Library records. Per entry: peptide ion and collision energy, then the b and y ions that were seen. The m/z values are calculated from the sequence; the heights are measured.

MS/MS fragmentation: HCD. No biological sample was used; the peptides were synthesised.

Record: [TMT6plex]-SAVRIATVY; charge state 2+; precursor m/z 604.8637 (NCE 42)
182.081, 35 = y1 | 281.150, 18 = y2 | 317.202, 29 = b1 | 322.208, 71 = b4^2 | 388.239, 100 = b2
414.269, 12 = b6^2 | 464.793, 24 = b7^2 | 487.308, 100 = b3 | 514.327, 6 = b8^2 | 643.409, 12 = b4
722.420, 6 = y6 | 821.488, 12 = y7 | 827.530, 9 = b6 | 892.525, 24 = y8 | 928.578, 9 = b7

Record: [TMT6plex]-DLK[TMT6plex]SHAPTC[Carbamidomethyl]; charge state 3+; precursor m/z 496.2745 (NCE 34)
179.048, 33 = y1 | 280.096, 14 = y2 | 345.197, 14 = b1 | 377.149, 30 = y3 | 408.273, 5 = b3^2
448.186, 4 = y4 | 451.789, 22 = b4^2 | 458.281, 2 = b2 | 520.319, 100 = b5^2 | 555.837, 83 = b6^2
604.364, 2 = b7^2 | 654.887, 4 = b8^2

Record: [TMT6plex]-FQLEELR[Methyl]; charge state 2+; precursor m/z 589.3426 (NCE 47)
189.135, 100 = y1 | 302.219, 53 = y2 | 377.239, 28 = b1 | 431.261, 7 = y3 | 505.297, 41 = b2
560.304, 2 = y4 | 618.381, 15 = b3 | 673.388, 3 = y5 | 747.424, 18 = b4 | 801.446, 2 = y6
876.466, 6 = b5

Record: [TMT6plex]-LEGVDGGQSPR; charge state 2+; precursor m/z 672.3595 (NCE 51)
175.119, 72 = y1 | 272.172, 67 = y2 | 301.156, 2 = y6^2 | 343.254, 67 = b1 | 359.204, 13 = y3
472.297, 70 = b2 | 529.318, 100 = b3 | 544.284, 4 = y5 | 601.305, 78 = y6 | 628.387, 28 = b4
716.332, 4 = y7 | 743.414, 43 = b5 | 800.435, 19 = b6 | 857.457, 11 = b7 | 872.422, 7 = y9
1001.465, 2 = y10

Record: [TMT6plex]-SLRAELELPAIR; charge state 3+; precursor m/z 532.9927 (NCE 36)
175.119, 87 = y1 | 228.650, 13 = y4^2 | 293.697, 20 = b3^2 | 393.737, 33 = b5^2 | 430.286, 7 = b2
450.279, 7 = b6^2 | 456.293, 73 = y4 | 514.801, 73 = b7^2 | 569.377, 53 = y5 | 571.343, 73 = b8^2
619.869, 47 = b9^2 | 655.388, 100 = b10^2 | 698.420, 33 = y6 | 711.930, 20 = b11^2 | 811.504, 27 = y7
940.546, 7 = y8 | 1011.583, 33 = y9 | 1028.594, 13 = b7 | 1141.678, 13 = b8 | 1309.768, 7 = b10

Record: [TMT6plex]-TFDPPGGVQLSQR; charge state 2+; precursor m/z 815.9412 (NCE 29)
175.119, 4 = y1 | 331.218, 8 = b1 | 390.210, 1 = y3 | 471.262, 1 = y9^2 | 478.286, 5 = b2
503.294, 1 = y4 | 519.788, 2 = y10^2 | 593.313, 74 = b3 | 631.352, 1 = y5 | 690.366, 2 = b4
787.442, 1 = y7 | 844.464, 4 = y8 | 901.462, 2 = b7 | 941.516, 5 = y9 | 1000.530, 2 = b8
1038.569, 100 = y10 | 1128.589, 2 = b9 | 1153.596, 1 = y11 | 1300.664, 1 = y12

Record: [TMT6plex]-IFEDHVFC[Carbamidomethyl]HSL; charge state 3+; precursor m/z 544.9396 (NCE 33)
110.071, 96 = immonium H | 132.102, 7 = y1 | 219.134, 15 = y2 | 343.254, 8 = b1 | 356.193, 14 = y3
436.229, 89 = b5^2 | 450.213, 4 = y7^2 | 485.763, 31 = b6^2 | 490.323, 9 = b2 | 507.727, 4 = y8^2
516.224, 9 = y4 | 559.298, 23 = b7^2 | 619.365, 18 = b3 | 639.313, 23 = b8^2 | 663.292, 15 = y5
707.842, 3 = b9^2 | 734.392, 100 = b4 | 751.358, 2 = b10^2 | 762.360, 10 = y6 | 871.451, 17 = b5
970.520, 5 = b6 | 1117.588, 2 = b7 | 1277.619, 2 = b8

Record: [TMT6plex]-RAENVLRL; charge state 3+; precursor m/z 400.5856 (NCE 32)
132.102, 21 = y1 | 193.639, 21 = b1^2 | 229.158, 5 = b2^2 | 288.203, 58 = y2 | 293.679, 37 = b3^2
350.701, 58 = b4^2 | 400.235, 100 = b5^2 | 401.287, 58 = y3 | 456.777, 58 = b6^2 | 500.355, 37 = y4
586.351, 5 = b3 | 614.398, 32 = y5 | 700.394, 11 = b4 | 799.462, 11 = b5 | 814.478, 11 = y7

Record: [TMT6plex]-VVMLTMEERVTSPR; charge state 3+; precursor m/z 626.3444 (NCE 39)
175.119, 55 = y1 | 272.172, 24 = y2 | 329.239, 56 = b1 | 358.214, 39 = y6^2 | 359.204, 16 = y3
422.735, 100 = y7^2 | 428.307, 53 = b2 | 460.251, 28 = y4 | 487.257, 3 = y8^2 | 552.777, 3 = y9^2
559.348, 81 = b3 | 603.301, 4 = y10^2 | 659.857, 20 = b9^2 | 672.432, 38 = b4 | 709.391, 2 = b10^2
715.421, 3 = y6 | 725.363, 16 = y12^2 | 759.915, 16 = b11^2 | 773.479, 36 = b5 | 774.897, 33 = y13^2
803.431, 9 = b12^2 | 844.464, 2 = y7 | 851.957, 8 = b13^2 | 904.520, 6 = b6 | 1033.562, 10 = b7
1162.605, 4 = b8

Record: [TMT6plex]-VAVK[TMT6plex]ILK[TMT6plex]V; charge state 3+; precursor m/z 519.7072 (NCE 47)
329.239, 80 = b1 | 400.276, 100 = b2 | 428.805, 43 = b4^2 | 475.344, 51 = y2 | 485.347, 33 = b5^2
499.344, 63 = b3 | 529.889, 11 = y5^2 | 541.889, 21 = b6^2 | 579.423, 8 = y6^2 | 588.428, 50 = y3
614.941, 27 = y7^2 | 701.512, 78 = y4 | 856.602, 7 = b4

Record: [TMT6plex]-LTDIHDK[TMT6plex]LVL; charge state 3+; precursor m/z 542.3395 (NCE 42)
231.170, 5 = y2 | 343.254, 6 = b1 | 344.254, 1 = y3 | 405.240, 9 = b5^2 | 444.302, 5 = b2
462.753, 33 = b6^2 | 477.303, 3 = y6^2 | 559.329, 100 = b3 | 641.382, 2 = b7^2 | 672.413, 30 = b4
701.512, 5 = y4 | 816.539, 6 = y5 | 924.499, 2 = b6 | 953.598, 1 = y6

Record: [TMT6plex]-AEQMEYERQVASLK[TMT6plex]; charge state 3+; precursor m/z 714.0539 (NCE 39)
301.207, 62 = b1 | 376.276, 100 = y1 | 430.250, 52 = b2 | 489.360, 31 = y2 | 515.832, 41 = y7^2
558.308, 64 = b3 | 576.392, 63 = y3 | 580.353, 5 = y8^2 | 633.803, 39 = b8^2 | 647.429, 82 = y4
661.885, 42 = y9^2 | 689.349, 46 = b4 | 697.832, 10 = b9^2 | 726.406, 7 = y10^2 | 746.497, 30 = y5
747.366, 9 = b10^2 | 782.885, 12 = b11^2 | 791.927, 14 = y11^2 | 818.392, 86 = b5 | 826.401, 16 = b12^2
855.956, 18 = y12^2 | 874.556, 27 = y6 | 882.943, 6 = b13^2 | 920.477, 17 = y13^2 | 981.455, 24 = b6
1110.497, 20 = b7